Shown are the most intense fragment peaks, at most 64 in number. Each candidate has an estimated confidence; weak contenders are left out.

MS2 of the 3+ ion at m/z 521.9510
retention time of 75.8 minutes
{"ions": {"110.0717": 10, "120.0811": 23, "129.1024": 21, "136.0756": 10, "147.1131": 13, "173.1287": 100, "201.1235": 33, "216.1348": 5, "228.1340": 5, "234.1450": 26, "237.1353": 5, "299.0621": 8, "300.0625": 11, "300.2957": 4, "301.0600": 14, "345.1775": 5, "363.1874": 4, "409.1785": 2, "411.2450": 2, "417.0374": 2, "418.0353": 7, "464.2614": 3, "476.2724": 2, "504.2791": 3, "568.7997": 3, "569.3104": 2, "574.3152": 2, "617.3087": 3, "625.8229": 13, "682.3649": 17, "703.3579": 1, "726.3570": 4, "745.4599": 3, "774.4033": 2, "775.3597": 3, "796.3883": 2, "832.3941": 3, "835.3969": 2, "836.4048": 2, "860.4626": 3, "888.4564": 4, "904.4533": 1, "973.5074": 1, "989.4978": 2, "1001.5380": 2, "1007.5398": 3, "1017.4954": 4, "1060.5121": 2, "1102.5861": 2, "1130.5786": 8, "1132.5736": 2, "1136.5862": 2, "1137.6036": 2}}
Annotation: y_1+ +K (147.1131) | y_2+ +S (234.1450) | y_3+ +E (363.1874) | y_4+ +I (476.2724) | y_6+ +RI (745.4599) | y_8++ +FD (504.2791) | y_9+ +E (1136.5862) | y_9++ (568.7997) | y_10++ +N (625.8229) | y_11++ +L (682.3649) | b_2+ +SL (201.1235) | y_1-H2O+ (129.1024) | y_2-H2O+ (216.1348) | y_3-H2O+ (345.1775) | y_10-NH3++ (617.3087) | a_2+ (173.1287) | int. LN (228.1340) | imm F (120.0811)
Likeliest peptide: SLLNEFDRIIESK
Confidence: high, 99%
Alternatives: none
Formula: C69H114N18O23 | Monoisotopic mass: 1562.8304 Da | Precursor error: +0.5 ppm | Share of listed intensity explained: 67% | Bonds covered: 9 of 12 | Protein: Breast cancer type 2 susceptibility protein homolog (Brca2, P97929) | Residues: 2236-2248 | Species: Mus musculus | Residues whose order the peaks leave open: S1-L2, F6-D7, R8-I9

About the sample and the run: Biological source: Mus musculus. The study asks how the Xist-binding protein SPEN mediates gene silencing during X-chromosome loss of activity in mouse embryos and embryonic stem cells. Proteomics after GFP-trap pull-down from nuclear extracts was used to identify protein partners of SPEN's SPOC domain. Sample details: material: nuclear extract; extract: GFP-trap immunoprecipitate. Proteolysis was carried out with trypsin. Spectra were acquired by HCD fragmentation; the instrument was Q Exactive HF-X.